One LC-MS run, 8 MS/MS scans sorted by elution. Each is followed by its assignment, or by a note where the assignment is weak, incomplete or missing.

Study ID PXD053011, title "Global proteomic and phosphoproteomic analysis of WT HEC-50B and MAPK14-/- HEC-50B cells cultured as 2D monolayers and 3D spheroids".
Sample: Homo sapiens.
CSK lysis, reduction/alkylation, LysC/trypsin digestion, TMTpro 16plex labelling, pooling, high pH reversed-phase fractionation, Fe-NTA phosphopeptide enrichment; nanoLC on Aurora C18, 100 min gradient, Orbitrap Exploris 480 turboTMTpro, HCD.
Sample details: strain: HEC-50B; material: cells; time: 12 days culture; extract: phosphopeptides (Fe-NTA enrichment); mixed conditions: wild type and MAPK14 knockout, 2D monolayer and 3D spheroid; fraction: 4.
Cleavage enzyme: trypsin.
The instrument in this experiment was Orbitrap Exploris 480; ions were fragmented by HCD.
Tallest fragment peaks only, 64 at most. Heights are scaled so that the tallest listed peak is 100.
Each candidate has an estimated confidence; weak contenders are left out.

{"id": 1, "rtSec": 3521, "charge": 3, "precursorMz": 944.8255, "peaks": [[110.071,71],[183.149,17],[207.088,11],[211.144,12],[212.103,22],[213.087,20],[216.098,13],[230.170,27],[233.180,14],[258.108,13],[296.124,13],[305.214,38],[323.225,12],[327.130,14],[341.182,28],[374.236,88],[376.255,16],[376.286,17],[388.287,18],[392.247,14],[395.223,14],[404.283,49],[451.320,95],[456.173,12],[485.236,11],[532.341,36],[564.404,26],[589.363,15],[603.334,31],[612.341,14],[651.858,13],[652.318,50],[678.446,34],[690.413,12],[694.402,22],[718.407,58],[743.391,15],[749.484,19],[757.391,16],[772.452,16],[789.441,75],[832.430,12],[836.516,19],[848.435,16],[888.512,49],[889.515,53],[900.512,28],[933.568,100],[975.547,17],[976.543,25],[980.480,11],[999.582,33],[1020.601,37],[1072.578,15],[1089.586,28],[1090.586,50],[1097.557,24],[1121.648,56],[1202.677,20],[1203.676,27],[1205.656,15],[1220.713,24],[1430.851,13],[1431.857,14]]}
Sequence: [+304.2071]-SPTLS[+79.9663]QVHS[+79.9663]PLVTSPSANLK[+304.2071] at M+1
Match probability: 0.60
Lower-ranked matches: [+304.2071]-SPT[+79.9663]LSQVHS[+79.9663]PLVTSPSANLK[+304.2071] at M+1, probability 0.20; [+304.2071]-S[+79.9663]PTLSQVHS[+79.9663]PLVTSPSANLK[+304.2071] at M+1, probability 0.20
The peaks do not settle the modification site.
Organism: Homo sapiens
Fragment annotation under the best match: y1 (451.320), y2 (564.404), y3 (678.446), y4 (749.484), y5 (836.516), y6 (933.568), y7 (1020.601), y8 (1121.648), y9 (1220.713), y11 (1430.851), b1 (392.247), b7 (1097.557), y17-H3PO4++ (1072.578), b5-H3PO4 (772.452), b6-H3PO4 (900.512), b6-H2O (980.480), b7-H3PO4 (999.582), b9-H3PO4++ (652.318), b11-H3PO4++ (757.391), PL-CO internal (183.149), PL internal (211.144), immonium H (110.071), cleaved tag (305.214), y11 iso1 (1431.857)

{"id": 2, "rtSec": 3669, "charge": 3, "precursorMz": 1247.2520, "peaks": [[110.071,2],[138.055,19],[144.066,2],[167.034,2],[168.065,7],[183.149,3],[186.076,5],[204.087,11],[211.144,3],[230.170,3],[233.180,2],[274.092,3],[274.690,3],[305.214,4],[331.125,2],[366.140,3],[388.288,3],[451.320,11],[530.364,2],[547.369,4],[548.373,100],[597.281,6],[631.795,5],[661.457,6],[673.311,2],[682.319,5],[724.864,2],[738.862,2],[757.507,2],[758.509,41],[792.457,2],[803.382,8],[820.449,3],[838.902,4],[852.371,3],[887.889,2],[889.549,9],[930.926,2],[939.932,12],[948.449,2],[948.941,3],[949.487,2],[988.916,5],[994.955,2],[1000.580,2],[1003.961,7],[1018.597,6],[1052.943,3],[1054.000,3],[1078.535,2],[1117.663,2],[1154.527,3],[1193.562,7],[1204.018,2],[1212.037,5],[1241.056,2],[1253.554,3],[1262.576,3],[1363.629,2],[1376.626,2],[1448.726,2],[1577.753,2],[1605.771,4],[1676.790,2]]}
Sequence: [+304.2071]-TREEEEDS[+79.9663]TIEASDQVSDDTVEMPLPK[+304.2071] at M+1
Match probability: 0.98
Chemical formula: C140[13C]14H251N34[15N]4O64PS | Theoretical neutral mass: 3737.7364 Da | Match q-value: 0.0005 | Organism: Homo sapiens
Fragment annotation: y1 (451.320), y2 (548.373), y2++ (274.690), y3 (661.457), y4 (758.509), y5 (889.549), y6 (1018.597), y7 (1117.663), b4 (820.449), b5 (949.487), b6 (1078.535), b7 (1193.562), b7++ (597.281), b11++ (852.371), b12++ (887.889), b14++ (988.916), b15++ (1052.943), y2-H2O (530.364), y6-H2O (1000.580), b8-H3PO4 (1262.576), b8-H3PO4++ (631.795), b9-H3PO4 (1363.629), b9-H3PO4++ (682.319), b10-H3PO4++ (738.862), b11-H3PO4++ (803.382), b12-H3PO4 (1676.790), b12-H3PO4++ (838.902), b14-H3PO4++ (939.932), b15-H3PO4++ (1003.961), b18-H3PO4++ (1154.527), b19-H3PO4++ (1212.037), b22-H3PO4++ (1376.626), a4 (792.457), PL-CO internal (183.149), PL internal (211.144), SDQ internal (331.125), cleaved tag (305.214)

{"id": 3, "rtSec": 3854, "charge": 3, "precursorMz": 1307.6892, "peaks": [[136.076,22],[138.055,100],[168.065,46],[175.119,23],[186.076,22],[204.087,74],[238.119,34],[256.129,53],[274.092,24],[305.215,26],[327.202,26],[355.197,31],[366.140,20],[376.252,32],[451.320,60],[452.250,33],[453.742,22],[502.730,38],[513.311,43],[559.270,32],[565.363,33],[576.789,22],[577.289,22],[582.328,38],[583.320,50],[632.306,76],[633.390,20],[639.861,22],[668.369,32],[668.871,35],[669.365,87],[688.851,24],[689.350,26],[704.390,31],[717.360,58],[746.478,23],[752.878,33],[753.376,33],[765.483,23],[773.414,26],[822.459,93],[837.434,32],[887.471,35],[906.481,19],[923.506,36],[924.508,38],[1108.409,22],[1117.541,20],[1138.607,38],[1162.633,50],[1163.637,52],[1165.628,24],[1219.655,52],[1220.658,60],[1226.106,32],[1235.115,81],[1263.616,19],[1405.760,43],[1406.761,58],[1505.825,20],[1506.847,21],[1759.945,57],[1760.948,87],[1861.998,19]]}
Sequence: [+304.2071]-AHSS[+79.9663]PASLQLGAVSPGTLTPTGVVSGPAATPTAQHLR at M+2
Match probability: 0.60
Lower-ranked matches: [+304.2071]-AHS[+79.9663]SPASLQLGAVSPGTLTPTGVVSGPAATPTAQHLR at M+2, probability 0.25; none of these, probability 0.15
The peaks do not settle the modification site.
Organism: Homo sapiens
Fragment annotation under the best match: y1 (175.119), y7 (822.459), y8 (923.506), y11 (1162.633), y12 (1219.655), y14 (1405.760), y18 (1759.945), b1 (376.252), b2 (513.311), b9 (1263.616), b9++ (632.306), b10++ (688.851), b11++ (717.360), b12++ (752.878), y8-NH3 (906.481), y8-NH3++ (453.742), b3-H2O (582.328), b4-H3PO4 (669.365), b7-H2O++ (502.730), b8-H2O (1117.541), b8-H2O++ (559.270), b9-H3PO4 (1165.628), b9-H3PO4++ (583.320), b10-H3PO4++ (639.861), b11-H3PO4++ (668.369), b12-H3PO4 (1406.761), b17-H3PO4++ (924.508), PAS-H2O internal (238.119), PAS internal (256.129), AVSP internal (355.197), cleaved tag (305.215), b11-H3PO4++ iso1 (668.871), b10++ iso1 (689.350), b12++ iso1 (753.376), y11 iso1 (1163.637), y12 iso1 (1220.658), y18 iso1 (1760.948)

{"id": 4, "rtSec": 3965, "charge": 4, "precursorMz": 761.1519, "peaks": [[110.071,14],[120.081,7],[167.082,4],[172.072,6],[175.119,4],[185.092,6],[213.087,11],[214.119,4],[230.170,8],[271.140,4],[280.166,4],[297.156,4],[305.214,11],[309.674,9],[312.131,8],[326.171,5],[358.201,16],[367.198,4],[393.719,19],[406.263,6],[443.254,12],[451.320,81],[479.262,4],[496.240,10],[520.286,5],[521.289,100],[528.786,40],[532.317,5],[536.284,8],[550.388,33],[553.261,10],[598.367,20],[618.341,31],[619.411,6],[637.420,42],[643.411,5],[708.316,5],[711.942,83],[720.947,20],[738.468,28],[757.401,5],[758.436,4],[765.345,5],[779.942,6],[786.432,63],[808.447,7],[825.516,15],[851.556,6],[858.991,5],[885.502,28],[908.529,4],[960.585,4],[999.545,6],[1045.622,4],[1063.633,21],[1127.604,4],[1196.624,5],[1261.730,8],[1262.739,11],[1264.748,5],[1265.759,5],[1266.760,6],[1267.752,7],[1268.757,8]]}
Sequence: [+304.2071]-TDPPAVNGASLGPS[+79.9663]ISEPDLTSVK[+304.2071] at M+1
Match probability: 0.45
Lower-ranked matches: [+304.2071]-TDPPAVNGASLGPSIS[+79.9663]EPDLTSVK[+304.2071] at M+1, probability 0.40; [+304.2071]-TDPPAVNGAS[+79.9663]LGPSISEPDLTSVK[+304.2071] at M+1, probability 0.10
The peaks do not settle the modification site.
Organism: Homo sapiens
Fragment annotation under the best match: y1 (451.320), y2 (550.388), y3 (637.420), y4 (738.468), y5 (851.556), y7 (1063.633), y7++ (532.317), b1 (406.263), b2 (521.289), b3 (618.341), b5 (786.432), b6 (885.502), b7 (999.545), b9 (1127.604), y3-H2O (619.411), y7-H2O (1045.622), y12-H3PO4++ (779.942), y13-H3PO4++ (808.447), b10-H2O (1196.624), a5 (758.436), NG internal (172.072), DP-CO internal (185.092), DP internal (213.087), VN internal (214.119), VNG internal (271.140), PDL internal (326.171), PPAVN internal (479.262), PPAVNG internal (536.284), cleaved tag (305.214)

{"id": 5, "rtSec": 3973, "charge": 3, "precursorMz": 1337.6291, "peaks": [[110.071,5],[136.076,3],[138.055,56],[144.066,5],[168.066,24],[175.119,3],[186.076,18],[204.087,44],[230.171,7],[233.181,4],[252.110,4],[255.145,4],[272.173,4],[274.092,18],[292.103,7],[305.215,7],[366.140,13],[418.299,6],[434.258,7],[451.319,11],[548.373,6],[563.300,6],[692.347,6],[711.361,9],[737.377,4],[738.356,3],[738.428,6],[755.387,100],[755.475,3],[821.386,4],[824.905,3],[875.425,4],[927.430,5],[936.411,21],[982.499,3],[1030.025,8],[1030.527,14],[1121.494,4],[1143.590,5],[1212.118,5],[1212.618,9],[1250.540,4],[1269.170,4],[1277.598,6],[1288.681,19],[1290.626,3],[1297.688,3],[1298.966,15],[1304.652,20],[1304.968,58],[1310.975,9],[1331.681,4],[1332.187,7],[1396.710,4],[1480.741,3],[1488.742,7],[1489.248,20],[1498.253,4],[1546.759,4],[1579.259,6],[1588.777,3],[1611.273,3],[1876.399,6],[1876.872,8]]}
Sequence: [+304.2071]-EEEEDGQEGS[+79.9663]IHNLPLVTSQRPFYDGPMPTPR at M+1
Match probability: 0.99
Chemical formula: C164[13C]7H263N44[15N]2O61PS | Theoretical neutral mass: 4008.8526 Da | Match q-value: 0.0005 | Organism: Homo sapiens
Fragment annotation: y1 (175.119), y2 (272.173), y7 (755.387), y11 (1277.598), y14++ (824.905), y15++ (875.425), y18++ (1030.025), y20++ (1143.590), y21++ (1212.118), b1 (434.258), b2 (563.300), b3 (692.347), b4 (821.386), b5 (936.411), b7 (1121.494), b8 (1250.540), y2-NH3 (255.145), y7-H2O (737.377), y7-NH3 (738.356), y24-H3PO4++ (1331.681), y27-H3PO4++ (1488.742), b14-H3PO4++ (927.430), b25-H3PO4++ (1579.259), immonium H (110.071), immonium Y (136.076), cleaved tag (305.215), y18++ iso1 (1030.527), y21++ iso1 (1212.618), y24-H3PO4++ iso1 (1332.187), y27-H3PO4++ iso1 (1489.248)

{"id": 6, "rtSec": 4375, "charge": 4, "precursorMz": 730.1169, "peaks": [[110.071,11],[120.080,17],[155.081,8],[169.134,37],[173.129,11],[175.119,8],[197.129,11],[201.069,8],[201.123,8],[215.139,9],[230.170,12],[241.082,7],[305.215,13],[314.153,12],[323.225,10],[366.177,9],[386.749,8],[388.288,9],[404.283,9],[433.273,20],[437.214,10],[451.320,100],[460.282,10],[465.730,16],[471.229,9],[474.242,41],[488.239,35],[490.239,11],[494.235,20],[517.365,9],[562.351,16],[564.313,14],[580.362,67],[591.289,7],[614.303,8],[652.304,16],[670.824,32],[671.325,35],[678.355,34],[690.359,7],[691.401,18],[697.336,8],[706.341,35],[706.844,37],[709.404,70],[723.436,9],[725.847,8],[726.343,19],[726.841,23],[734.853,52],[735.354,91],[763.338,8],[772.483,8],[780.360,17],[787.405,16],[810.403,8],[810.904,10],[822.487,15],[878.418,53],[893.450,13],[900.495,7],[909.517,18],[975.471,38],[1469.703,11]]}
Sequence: [+304.2071]-QMNMS[+79.9663]PPPGNAGPVIMSIEEK[+304.2071] at M+2
Match probability: 0.99
Chemical formula: C110[13C]14H206N27[15N]4O40PS3 | Theoretical neutral mass: 2914.4289 Da | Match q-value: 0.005
Fragment annotation: y1 (451.320), y2 (580.362), y3 (709.404), y4 (822.487), y5 (909.517), b1 (433.273), b2 (564.313), b3 (678.355), y2-H2O (562.351), b5-H3PO4 (878.418), b6-H3PO4 (975.471), PPGN internal (366.177), PPGNA internal (437.214), PPGNAG internal (494.235), cleaved tag (305.215)

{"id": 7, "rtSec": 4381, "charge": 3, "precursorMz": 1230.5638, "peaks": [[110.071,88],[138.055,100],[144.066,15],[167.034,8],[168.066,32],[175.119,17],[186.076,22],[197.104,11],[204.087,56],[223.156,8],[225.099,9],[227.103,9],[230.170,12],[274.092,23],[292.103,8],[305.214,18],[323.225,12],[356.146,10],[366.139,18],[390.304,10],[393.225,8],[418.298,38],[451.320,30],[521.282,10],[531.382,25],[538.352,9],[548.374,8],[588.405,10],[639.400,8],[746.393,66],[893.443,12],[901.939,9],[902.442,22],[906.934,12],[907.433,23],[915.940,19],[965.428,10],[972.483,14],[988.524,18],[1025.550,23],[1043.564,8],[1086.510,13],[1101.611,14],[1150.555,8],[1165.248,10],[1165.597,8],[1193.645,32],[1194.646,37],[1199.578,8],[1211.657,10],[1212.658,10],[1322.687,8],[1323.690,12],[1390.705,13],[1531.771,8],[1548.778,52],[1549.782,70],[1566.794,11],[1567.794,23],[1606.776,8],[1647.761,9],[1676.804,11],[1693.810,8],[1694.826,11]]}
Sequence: [+304.2071]-LLGSS[+79.9663]EDLSSDSESHLPEEPAPLS[+79.9663]PQQAFR at M+2
Match probability: 0.50
Lower-ranked matches: [+304.2071]-LLGS[+79.9663]SEDLSSDSESHLPEEPAPLS[+79.9663]PQQAFR at M+2, probability 0.45
The peaks do not settle the modification site.
Organism: Homo sapiens
Fragment annotation under the best match: y1 (175.119), y3 (393.225), y4 (521.282), y6 (746.393), b1 (418.298), b2 (531.382), b3 (588.405), b7 (1086.510), b8 (1199.578), y9-H3PO4 (1025.550), y11-H3PO4 (1193.645), y12-H3PO4 (1322.687), y14-H3PO4 (1548.778), b7-H3PO4 (988.524), b8-H3PO4 (1101.611), b11-H3PO4 (1390.705), b13-H3PO4 (1606.776), b14-H3PO4 (1693.810), b15-H3PO4++ (915.940), b16-H3PO4++ (972.483), a1 (390.304), PEE internal (356.146), immonium H (110.071), cleaved tag (305.214), y11-H3PO4 iso1 (1194.646), y12-H3PO4 iso1 (1323.690), y14-H3PO4 iso1 (1549.782), b14-H3PO4 iso1 (1694.826)

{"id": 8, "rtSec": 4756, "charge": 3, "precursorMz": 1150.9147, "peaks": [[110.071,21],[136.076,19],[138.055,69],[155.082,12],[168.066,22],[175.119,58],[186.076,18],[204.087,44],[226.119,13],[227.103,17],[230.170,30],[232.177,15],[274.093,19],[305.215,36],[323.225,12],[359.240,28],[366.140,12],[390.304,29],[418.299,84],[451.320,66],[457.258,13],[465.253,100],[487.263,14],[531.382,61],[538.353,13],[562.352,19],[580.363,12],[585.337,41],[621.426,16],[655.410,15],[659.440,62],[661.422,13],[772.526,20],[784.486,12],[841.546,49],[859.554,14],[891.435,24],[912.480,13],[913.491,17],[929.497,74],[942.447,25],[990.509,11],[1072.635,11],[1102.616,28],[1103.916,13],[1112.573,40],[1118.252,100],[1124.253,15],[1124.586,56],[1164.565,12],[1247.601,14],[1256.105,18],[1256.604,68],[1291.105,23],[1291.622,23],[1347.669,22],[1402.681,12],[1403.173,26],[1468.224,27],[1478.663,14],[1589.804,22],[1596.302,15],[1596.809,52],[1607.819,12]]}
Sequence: [+304.2071]-LLQIS[+79.9663]PSSGTTVTSVVGFSC[+57.0215]DGMRPEAIR at M+1
Match probability: 0.55
Lower-ranked matches: [+304.2071]-LLQISPS[+79.9663]SGTTVTSVVGFSC[+57.0215]DGMRPEAIR at M+1, probability 0.15; [+304.2071]-LLQISPSS[+79.9663]GTTVTSVVGFSC[+57.0215]DGMRPEAIR at M+1, probability 0.10; none of these, probability 0.20
The peaks do not settle the modification site.
Fragment annotation under the best match: y1 (175.119), y3 (359.240), y5 (585.337), y8 (929.497), y8++ (465.253), y24++ (1256.105), b1 (418.299), b2 (531.382), b3 (659.440), b4 (772.526), y8-NH3 (912.480), y13-NH3 (1478.663), y24-NH3++ (1247.601), b5-H3PO4 (841.546), a1 (390.304), cleaved tag (305.215), y8-NH3 iso1 (913.491), y24++ iso1 (1256.604)